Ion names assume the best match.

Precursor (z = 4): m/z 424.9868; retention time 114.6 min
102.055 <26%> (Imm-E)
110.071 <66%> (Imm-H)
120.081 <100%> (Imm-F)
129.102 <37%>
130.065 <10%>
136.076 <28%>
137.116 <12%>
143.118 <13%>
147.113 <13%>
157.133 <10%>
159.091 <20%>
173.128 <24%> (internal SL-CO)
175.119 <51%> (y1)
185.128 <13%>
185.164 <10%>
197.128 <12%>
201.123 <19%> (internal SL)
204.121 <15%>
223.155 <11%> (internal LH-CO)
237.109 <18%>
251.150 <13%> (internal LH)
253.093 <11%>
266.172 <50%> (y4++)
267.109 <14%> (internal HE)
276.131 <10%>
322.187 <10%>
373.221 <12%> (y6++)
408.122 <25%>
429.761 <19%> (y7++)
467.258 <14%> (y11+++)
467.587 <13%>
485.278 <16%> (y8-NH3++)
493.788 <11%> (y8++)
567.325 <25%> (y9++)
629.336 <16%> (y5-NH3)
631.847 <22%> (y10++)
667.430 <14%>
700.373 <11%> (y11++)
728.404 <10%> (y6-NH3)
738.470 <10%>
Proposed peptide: PSLHEFQLVDLSRR
Reliability: 99%
Chemical formula: C75H121N23O22
Calculated mass: 1695.9057 Da
Precursor error: +7.3 ppm
Source protein: Basement membrane-specific heparan sulfate proteoglycan core protein (HSPG2, P98160)
Position in protein: 575-588
Precursor neutral mass: 1695.918 Da
Residues the ladder does not order: P1-L3, V9-D10, L11-R13

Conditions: Taxonomy: Homo sapiens. Sample details: material: breast tumour tissue (FFPE) spiked with super-SILAC mix. The experiment used HCD for fragmentation.